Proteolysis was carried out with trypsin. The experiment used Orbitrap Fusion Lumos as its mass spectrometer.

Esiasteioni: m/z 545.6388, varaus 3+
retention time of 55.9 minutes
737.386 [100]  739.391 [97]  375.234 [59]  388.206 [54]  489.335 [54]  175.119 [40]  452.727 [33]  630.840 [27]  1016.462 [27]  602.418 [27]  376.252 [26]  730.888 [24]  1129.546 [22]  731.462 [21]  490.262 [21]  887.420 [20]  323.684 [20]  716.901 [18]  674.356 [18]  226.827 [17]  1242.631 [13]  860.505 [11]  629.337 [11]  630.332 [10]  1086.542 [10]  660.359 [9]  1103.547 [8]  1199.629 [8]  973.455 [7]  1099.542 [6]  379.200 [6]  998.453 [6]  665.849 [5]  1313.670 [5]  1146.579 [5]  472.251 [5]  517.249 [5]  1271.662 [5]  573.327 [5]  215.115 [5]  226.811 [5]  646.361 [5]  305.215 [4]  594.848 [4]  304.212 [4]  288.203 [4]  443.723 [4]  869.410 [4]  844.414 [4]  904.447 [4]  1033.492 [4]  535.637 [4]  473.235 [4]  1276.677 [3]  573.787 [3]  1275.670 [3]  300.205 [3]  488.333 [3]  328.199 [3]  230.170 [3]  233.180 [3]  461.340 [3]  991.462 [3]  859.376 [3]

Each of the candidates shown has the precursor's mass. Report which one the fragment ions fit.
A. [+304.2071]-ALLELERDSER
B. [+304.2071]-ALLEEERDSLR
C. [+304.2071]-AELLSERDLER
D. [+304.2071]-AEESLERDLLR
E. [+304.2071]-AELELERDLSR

Answer: B ([+304.2071]-ALLEEERDSLR). Matched b and y ions by option: 13 for A, 22 for B, 7 for C, 6 for D and 12 for E.

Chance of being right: 0.99
Fragment ions: 175.119 is y1, 288.203 is y2, 305.215 is intact tag, 323.684 is y5^2+, 375.234 is y3, 376.252 is b1, 379.200 is y6-H2O^2+, 388.206 is y6^2+, 443.723 is y7-H2O^2+, 452.727 is y7^2+, 461.340 is a2, 472.251 is y4-H2O, 473.235 is y4-NH3, 489.335 is b2, 490.262 is y4, 517.249 is y8^2+, 573.327 is b7^2+, 573.787 is y9^2+, 602.418 is b3, 629.337 is y5-NH3, 630.332 is y10^2+, 630.840 is b8^2+, 646.361 is y5, 665.849 is b9-NH3^2+, 674.356 is b9^2+, 731.462 is b4, 860.505 is b5, 887.420 is y7-NH3, 904.447 is y7, 1016.462 is y8-NH3, 1033.492 is y8, 1129.546 is y9-NH3, 1146.579 is y9, 1242.631 is y10-NH3